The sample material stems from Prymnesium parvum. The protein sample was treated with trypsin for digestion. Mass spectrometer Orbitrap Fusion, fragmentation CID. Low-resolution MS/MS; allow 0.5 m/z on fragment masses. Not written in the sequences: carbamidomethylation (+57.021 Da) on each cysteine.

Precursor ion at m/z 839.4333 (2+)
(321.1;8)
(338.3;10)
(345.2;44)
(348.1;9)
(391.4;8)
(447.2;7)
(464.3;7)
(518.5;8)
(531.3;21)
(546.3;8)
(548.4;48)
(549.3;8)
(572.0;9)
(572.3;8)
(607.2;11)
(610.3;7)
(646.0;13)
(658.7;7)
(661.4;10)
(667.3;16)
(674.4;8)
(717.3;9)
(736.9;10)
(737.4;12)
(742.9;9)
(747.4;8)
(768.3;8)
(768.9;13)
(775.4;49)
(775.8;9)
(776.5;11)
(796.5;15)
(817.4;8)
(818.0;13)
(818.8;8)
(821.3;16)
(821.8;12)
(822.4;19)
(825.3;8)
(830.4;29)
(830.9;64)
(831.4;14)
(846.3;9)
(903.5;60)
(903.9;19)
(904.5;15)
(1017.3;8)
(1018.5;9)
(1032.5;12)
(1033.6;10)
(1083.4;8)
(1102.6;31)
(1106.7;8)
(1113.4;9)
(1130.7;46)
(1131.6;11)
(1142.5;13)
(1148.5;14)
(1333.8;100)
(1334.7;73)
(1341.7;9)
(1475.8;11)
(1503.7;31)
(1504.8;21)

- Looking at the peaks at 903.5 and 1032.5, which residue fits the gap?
  The gap is 129.0, which matches glutamate (E), residue mass 129.0.

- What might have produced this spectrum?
  1. STRPGFEGGQIPLYR | firm

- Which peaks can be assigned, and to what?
  y12 1333.8, y12 isotope 1334.7, parent-H2O++ 830.9, y8 903.5, b7 775.4, y4 548.4, b11 1130.7, b3 345.2, b14 1503.7, b14 isotope 1504.8, y4-NH3 531.3, y12++ 667.3, y9 1032.5, b11 isotope 1131.6, y9 isotope 1033.6, y5 661.4, y2 338.3, b11-NH3 1113.4, y7 846.3, y4 isotope 549.3, y2-NH3 321.1, b10 1017.3, a7 747.4

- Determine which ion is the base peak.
  What appears at m/z 1333.8 is y12, namely the last 12 residues (PGFEGGQIPLYR), charge 1+.

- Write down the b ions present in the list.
  b3, b7, b10, b11 and b14.